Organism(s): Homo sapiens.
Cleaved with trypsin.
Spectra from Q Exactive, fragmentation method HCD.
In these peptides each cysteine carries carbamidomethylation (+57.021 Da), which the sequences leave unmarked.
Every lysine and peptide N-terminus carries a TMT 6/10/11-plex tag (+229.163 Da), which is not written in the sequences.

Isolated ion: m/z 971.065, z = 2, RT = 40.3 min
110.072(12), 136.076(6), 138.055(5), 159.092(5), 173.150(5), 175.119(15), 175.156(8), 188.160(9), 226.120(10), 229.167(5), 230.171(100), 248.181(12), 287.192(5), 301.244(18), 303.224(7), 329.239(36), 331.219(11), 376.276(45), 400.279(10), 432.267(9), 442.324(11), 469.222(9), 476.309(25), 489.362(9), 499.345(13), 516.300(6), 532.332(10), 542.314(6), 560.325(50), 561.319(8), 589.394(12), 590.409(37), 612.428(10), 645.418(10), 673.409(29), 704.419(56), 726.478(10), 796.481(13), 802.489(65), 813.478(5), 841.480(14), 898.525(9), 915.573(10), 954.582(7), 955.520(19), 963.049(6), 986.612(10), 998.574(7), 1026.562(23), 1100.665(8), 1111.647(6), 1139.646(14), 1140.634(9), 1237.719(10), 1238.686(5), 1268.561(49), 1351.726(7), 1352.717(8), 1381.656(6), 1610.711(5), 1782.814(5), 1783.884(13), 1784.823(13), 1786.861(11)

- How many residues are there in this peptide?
  It contains 13 residues.

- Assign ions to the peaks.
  {"376.276": "y1+", "489.362": "y2+", "590.409": "y3+", "802.489": "y5+", "915.573": "y6+", "986.612": "y7+", "1100.665": "y8+", "1237.719": "y9+", "329.239": "b1+", "476.309": "b2+", "589.394": "b3+", "704.419": "b4+", "841.480": "b5+", "955.520": "b6+", "1026.562": "b7+", "1139.646": "b8+", "1351.726": "b10+", "542.314": "y8-NH3++", "561.319": "b8-H2O++", "301.244": "a1+", "1111.647": "a8+", "110.072": "Imm-H", "230.171": "whole tag", "1352.717": "b10+ M+1"}

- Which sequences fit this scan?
  1. VFLDHNALPDTLK | confident

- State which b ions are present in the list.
  b1, b2, b3, b4, b5, b6, b7, b8 and b10.

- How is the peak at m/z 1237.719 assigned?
  The ion y9+ accounts for m/z 1237.719: the last 9 residues (HNALPDTLK), charge 1+.

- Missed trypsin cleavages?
  Missed sites: 0.

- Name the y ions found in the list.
  y1, y2, y3, y5, y6, y7, y8 and y9.